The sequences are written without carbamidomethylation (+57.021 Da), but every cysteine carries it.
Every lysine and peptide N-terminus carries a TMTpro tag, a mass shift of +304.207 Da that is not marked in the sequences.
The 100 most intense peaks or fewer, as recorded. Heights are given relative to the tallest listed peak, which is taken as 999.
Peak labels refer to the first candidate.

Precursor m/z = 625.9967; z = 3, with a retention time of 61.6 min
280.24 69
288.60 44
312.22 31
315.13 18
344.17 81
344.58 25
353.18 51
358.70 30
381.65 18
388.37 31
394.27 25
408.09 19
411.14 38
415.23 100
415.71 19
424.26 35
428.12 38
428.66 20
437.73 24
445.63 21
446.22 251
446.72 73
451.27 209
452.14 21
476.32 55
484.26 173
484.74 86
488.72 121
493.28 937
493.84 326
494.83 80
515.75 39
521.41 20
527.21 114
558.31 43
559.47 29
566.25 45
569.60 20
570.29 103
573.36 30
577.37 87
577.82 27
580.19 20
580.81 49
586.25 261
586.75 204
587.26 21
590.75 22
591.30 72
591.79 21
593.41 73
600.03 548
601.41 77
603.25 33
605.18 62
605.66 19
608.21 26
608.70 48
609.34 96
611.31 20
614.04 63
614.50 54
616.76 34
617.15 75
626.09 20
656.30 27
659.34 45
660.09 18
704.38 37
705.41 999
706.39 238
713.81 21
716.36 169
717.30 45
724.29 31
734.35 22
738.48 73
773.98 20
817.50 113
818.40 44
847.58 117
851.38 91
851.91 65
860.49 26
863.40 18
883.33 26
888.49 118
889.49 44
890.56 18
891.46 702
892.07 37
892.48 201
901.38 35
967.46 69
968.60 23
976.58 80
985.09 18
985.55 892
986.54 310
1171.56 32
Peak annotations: 312.22 (y2 +HR) | 558.31 (y4 +FV) | 659.34 (y5 +T) | 716.36 (y6 +G) | 817.50 (y7 +T) | 888.49 (y8 +A) | 985.55 (y9 +P) | 493.28 (y9^2) | 1171.56 (y10 +W) | 586.25 (y10^2) | 476.32 (b2 +GN) | 577.37 (b3 +T) | 705.41 (b4 +Q) | 891.46 (b5 +W) | 446.22 (b5^2) | 580.81 (b8^2 +PAT) | 609.34 (b9^2 +G) | 851.38 (b13^2) | 394.27 (y3-NH3) | 484.26 (y9-H2O^2) | 706.39 (b4 isotope) | 717.30 (y6 isotope) | 818.40 (y7 isotope) | 889.49 (y8 isotope) | 986.54 (y9 isotope)
Call: GNTQWPATGTFVHR [0.99]
PTMs: only the fixed ones; Chemical formula: C78[13C]7H127N23[15N]2O23; Share of listed intensity explained: 56%; Backbone bonds with an ion: 11 of 13; Protein: TsaA-like domain-containing protein (KY5_7260, A0A291QL36); Taxon: Streptomyces formicae; Order not shown by the fragments: G1-N2, F11-V12

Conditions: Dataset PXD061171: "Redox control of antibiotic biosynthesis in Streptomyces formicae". The sample was sourced from Streptomyces formicae. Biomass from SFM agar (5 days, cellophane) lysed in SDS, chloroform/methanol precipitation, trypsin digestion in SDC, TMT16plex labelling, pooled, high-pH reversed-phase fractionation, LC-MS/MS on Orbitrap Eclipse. Recorded for this sample: material: whole-cell biomass; medium: SFM agar; time: 5 days growth. enzyme=trypsin. Tandem mass spectra were obtained on Orbitrap Eclipse by means of CID fragmentation. The fragment scans are low resolution (about ±0.5 m/z).